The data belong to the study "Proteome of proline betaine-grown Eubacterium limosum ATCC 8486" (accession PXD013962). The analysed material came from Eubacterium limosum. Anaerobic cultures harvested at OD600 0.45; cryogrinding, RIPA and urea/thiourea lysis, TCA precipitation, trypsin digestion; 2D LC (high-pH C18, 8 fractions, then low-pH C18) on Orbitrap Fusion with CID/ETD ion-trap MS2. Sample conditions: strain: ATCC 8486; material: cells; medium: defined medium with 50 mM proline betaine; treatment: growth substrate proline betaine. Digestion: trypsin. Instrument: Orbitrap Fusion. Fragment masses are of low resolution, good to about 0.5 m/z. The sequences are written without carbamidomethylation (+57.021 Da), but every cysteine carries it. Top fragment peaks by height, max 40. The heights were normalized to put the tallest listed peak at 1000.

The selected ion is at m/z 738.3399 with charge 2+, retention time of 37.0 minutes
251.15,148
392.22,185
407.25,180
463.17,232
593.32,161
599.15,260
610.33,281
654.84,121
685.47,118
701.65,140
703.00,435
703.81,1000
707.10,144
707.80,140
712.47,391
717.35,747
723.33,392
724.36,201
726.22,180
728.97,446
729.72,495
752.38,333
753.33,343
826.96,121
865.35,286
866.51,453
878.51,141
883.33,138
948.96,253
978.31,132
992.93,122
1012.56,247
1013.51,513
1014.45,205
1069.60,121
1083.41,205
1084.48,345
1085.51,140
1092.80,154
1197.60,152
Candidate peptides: {"MFLAFLCN(deam)AMEK": "probable, 95%"}
Chemical formula: C66H102N14O18S3; Theoretical neutral mass: 1474.6659 Da; Precursor error: -0.4 ppm; Backbone bonds with an ion: 7 of 11; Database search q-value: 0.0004; Protein: Glycine--tRNA ligase (glyQS, A0AAC9QTM0); Neutral mass: 1474.665 Da; Residues the ladder does not order: M1-F2, N8-A9, M10-K12
Marked peaks: 251.15 [a2], 392.22 [b3], 407.25 [y3], 463.17 [b4], 593.32 [y5], 610.33 [b5], 723.33 [b6], 724.36 [b6 isotope], 729.72 [parent-H2O++], 753.33 [y6], 865.35 [b7-H2O], 866.51 [y7], 883.33 [b7], 1013.51 [y8], 1014.45 [y8 isotope], 1069.60 [b9], 1084.48 [y9], 1085.51 [y9 isotope], 1197.60 [y10]